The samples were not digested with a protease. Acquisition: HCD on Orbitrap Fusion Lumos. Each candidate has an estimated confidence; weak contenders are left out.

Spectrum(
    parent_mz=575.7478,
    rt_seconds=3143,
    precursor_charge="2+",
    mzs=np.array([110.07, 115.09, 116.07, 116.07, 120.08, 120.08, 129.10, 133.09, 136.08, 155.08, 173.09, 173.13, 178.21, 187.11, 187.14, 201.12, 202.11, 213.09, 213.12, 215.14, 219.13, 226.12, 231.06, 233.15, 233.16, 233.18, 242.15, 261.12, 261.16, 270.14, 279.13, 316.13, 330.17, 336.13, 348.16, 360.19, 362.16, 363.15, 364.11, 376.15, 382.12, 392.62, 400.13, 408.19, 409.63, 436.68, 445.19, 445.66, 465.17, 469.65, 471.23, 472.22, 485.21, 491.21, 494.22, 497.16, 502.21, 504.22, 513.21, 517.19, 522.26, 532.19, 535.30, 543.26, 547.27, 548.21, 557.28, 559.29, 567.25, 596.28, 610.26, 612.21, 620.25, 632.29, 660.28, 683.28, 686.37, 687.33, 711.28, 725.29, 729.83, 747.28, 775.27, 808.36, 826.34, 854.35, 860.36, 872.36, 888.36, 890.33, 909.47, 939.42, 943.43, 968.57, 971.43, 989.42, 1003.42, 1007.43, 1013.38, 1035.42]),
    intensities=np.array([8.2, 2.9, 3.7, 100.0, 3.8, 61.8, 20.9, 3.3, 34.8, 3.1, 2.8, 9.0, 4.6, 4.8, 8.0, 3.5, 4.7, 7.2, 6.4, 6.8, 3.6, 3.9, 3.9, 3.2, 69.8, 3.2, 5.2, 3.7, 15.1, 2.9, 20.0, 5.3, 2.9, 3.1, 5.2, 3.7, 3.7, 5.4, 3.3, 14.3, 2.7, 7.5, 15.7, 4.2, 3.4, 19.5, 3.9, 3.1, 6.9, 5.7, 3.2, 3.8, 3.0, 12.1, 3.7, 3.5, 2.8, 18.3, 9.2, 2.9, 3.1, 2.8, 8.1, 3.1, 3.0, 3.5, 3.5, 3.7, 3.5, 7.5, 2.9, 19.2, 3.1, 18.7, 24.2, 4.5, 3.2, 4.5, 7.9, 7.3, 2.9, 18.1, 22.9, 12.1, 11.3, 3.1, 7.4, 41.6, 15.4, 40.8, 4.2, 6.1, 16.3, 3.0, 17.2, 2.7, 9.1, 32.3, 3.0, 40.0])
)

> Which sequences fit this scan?
* FLM[Oxidation]DHPDYP [0.99]

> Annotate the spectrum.
110.07 imm(H); 116.07 y_1; 120.08 imm(F); 136.08 imm(Y); 213.09 PD internal; 233.16 a_2; 261.12 y_2-18; 261.16 b_2; 279.13 y_2; 363.15 y_6-18(2+); 376.15 y_3-18; 400.13 M[Oxidation]DH internal; 408.19 b_3; 436.68 b_7(2+); 465.17 DHPD internal; 491.21 y_4; 502.21 y_8(2+); 513.21 LM[Oxidation]DH internal; 596.28 b_5-64; 610.26 y_5-18; 632.29 a_5; 660.28 b_5; 725.29 y_6-18; 808.36 b_7-64; 826.34 y_7-64; 854.35 b_7-18; 872.36 b_7; 890.33 y_7; 939.42 y_8-64; 971.43 b_8-64; 1003.42 y_8; 1007.43 a_8; 1035.42 b_8

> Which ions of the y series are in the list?
y1, y2, y4, y7 and y8.

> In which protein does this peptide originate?
Aldo-keto reductase family 1 member C4 (AKR1C4, P17516), residues 310 to 318.

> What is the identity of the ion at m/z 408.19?
The ion b_3 gives the peak at m/z 408.19; it corresponds to the first 3 residues (FLM), charge 1+.

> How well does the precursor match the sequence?
Expected m/z 575.7473; deviation +0.8 ppm.